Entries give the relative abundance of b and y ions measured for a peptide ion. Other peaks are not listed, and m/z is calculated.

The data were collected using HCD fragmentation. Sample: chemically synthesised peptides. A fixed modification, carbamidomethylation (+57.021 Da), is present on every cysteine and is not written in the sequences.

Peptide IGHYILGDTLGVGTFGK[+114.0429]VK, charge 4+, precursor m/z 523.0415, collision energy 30
147.113 200 y1
171.113 90 b2
246.181 100 y2
308.172 120 b3
346.708 190 y5^2
397.232 110 y6^2
425.743 120 y7^2
435.229 100 b8^2
471.235 250 b4
475.277 40 y8^2
485.753 240 b9^2
488.319 160 y3
503.788 80 y9^2
542.295 70 b10^2
545.341 999 y4
560.330 70 y10^2
570.806 170 b11^2
584.319 609 b5
648.351 60 b18^3
659.358 60 y18^3
692.409 689 y5
697.403 190 b6
699.375 70 b14^2
754.425 90 b7
793.457 270 y6
850.478 649 y7
869.452 220 b8
949.547 80 y8
970.499 410 b9
988.534 110 y18^2
1006.568 170 y9
1140.605 140 b11

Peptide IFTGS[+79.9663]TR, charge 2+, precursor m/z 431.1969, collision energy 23
175.119 10 y1
261.160 410 b2
276.167 70 y2
301.121 20 y5^2
362.207 40 b3
374.655 100 y6^2
443.165 20 y3
500.186 80 y4
601.234 999 y5
748.303 290 y6

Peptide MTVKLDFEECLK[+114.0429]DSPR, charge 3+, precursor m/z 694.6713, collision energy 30
175.119 170 y1
233.095 230 b2
272.172 250 y2
358.688 160 y5^2
359.204 639 y3
415.230 200 y6^2
460.259 80 b4
474.231 839 y4
482.744 110 b8^2
495.245 290 y7^2
547.265 100 b9^2
559.767 80 y8^2
573.343 140 b5
688.370 170 b6
697.822 100 y10^2
716.369 999 y5
755.336 140 y11^2
811.878 150 y12^2
829.453 559 y6
835.438 200 b7
875.925 260 y13^2
925.459 290 y14^2
964.481 300 b8
975.983 220 y15^2
989.483 470 y7
1093.523 240 b9
1118.526 250 y8
1247.568 70 y9
1253.554 130 b10

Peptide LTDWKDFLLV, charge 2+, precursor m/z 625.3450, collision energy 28
118.086 150 y1
215.139 180 b2
231.170 340 y2
330.166 60 b3
453.721 40 b7^2
510.263 80 b8^2
516.245 50 b4
566.805 20 b9^2
644.340 40 b5
734.445 60 y6
759.367 60 b6
906.436 320 b7
920.524 70 y7
1019.520 999 b8
1035.551 220 y8
1132.604 180 b9
1136.599 80 y9